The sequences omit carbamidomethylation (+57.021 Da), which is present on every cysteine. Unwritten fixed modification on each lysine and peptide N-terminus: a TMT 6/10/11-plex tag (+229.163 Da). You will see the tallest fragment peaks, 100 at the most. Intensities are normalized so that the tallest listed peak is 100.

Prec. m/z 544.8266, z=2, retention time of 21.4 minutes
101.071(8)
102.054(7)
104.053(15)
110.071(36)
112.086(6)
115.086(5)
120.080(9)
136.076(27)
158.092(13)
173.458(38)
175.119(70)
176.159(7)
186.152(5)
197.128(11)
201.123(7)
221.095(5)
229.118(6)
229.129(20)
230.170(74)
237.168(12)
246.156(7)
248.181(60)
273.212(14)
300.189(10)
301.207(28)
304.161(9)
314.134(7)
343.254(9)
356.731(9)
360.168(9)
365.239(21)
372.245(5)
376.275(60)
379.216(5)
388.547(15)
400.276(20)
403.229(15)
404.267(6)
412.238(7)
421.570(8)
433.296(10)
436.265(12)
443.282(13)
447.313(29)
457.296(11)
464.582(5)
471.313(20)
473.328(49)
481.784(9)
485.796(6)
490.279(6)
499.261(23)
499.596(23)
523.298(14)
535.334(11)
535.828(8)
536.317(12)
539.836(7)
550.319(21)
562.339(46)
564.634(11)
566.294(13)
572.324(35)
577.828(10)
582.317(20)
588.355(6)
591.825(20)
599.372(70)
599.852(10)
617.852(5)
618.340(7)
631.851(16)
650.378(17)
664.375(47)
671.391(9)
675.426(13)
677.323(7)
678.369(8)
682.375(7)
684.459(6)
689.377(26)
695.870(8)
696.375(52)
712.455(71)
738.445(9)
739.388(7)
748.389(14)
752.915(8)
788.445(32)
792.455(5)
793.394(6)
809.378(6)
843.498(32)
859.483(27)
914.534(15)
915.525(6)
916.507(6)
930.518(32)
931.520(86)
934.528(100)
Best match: AVAQLMAR 0.99
Mods: only the fixed ones
Formula: C44[13C]4H86N13[15N]O12S
Calculated monoisotopic mass: 1087.6375 Da
Error: +1.1 ppm
Intensity explained: 30%
Source protein: 3-oxoacyl-[acyl-carrier-protein] reductase (CBR4, Q8N4T8)
Protein positions: 17-24
Protein's organism: Homo sapiens
Residues the ladder does not order: none
Fragment matches: 230.17 (whole tag), 712.46 (b5), 175.12 (y1), 599.37 (b4), 843.50 (b6), 788.45 (y7), 301.21 (b1), 689.38 (y6), 229.13 (y2-NH3), 471.31 (b3), 400.28 (b2), 104.05 (Imm-M), 914.53 (b7), 273.21 (a1), 158.09 (y1-NH3), 536.32 (p-NH3^2), 360.17 (y3-NH3), 101.07 (Imm-Q), 618.34 (y5), 246.16 (y2), 490.28 (y4), 684.46 (a5), 112.09 (Imm-R-NH3)

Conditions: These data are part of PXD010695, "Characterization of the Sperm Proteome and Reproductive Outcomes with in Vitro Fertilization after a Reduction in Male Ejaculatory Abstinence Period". Sample origin: Homo sapiens. Conditions of this sample: material: sperm from semen; clinical group: normal. The digest was prepared with trypsin. Recorded with HCD fragmentation (instrument: Orbitrap Fusion).